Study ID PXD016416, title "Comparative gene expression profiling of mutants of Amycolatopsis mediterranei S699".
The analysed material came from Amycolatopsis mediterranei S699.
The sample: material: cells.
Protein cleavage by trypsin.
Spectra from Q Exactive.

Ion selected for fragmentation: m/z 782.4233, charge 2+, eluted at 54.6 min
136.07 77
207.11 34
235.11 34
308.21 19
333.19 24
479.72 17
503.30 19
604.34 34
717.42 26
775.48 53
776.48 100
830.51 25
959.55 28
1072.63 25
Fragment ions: 333.19 is y2, 503.30 is y4, 604.34 is y5, 717.42 is y6, 830.51 is y7, 959.55 is y8, 1072.63 is y9, 235.11 is b2, 207.11 is a2, 136.07 is immonium Y
Top candidate: YAEQLEIITGLWK
Confidence: 99%
Modified residues: none
Formula: C74H114N16O21
Share of listed intensity explained: 63%
Protein match: Monooxygenase (RAM_11020, A0A9R0U7I3)
Protein positions: 130-142
Protein's organism: Amycolatopsis mediterranei
Order not shown by the fragments: Y1-A2, E3-Q4, G10-L11, W12-K13